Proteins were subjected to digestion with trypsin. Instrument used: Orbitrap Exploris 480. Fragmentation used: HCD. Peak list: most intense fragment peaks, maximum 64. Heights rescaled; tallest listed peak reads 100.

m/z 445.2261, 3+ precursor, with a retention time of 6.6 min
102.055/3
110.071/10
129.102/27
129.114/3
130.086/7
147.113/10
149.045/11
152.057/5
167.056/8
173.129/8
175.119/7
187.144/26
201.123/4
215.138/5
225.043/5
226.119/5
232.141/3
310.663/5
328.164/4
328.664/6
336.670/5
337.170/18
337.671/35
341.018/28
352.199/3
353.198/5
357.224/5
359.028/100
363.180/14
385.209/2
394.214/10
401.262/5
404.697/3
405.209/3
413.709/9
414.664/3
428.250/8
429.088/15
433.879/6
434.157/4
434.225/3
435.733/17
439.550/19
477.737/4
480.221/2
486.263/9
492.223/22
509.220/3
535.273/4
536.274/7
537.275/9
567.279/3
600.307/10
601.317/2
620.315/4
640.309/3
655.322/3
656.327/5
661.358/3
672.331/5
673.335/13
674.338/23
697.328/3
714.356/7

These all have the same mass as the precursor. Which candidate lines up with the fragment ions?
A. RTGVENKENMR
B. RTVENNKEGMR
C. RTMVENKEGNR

B - RTVENNKEGMR. Count the b and y ions that match: 1 for A, 9 for B and 1 for C.

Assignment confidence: secure, 99%
Labelled peaks: 102.055 = immonium E | 129.114 = a1 | 175.119 = y1 | 310.663 = y5 2+ | 357.224 = b3 | 363.180 = y3 | 439.550 = parent-NH3 3+ | 477.737 = b8-NH3 2+ | 480.221 = y8-H2O 2+ | 486.263 = b4 | 492.223 = y4 | 600.307 = b5 | 620.315 = y5 | 697.328 = b6-NH3 | 714.356 = b6
Likely also present: TLHTDATK, 2+, precursor 443.74. Ions: 147.113 = y1 | 215.138 = b2 | 352.199 = b3 | 434.225 = y4 | 535.273 = y5 | 672.331 = y6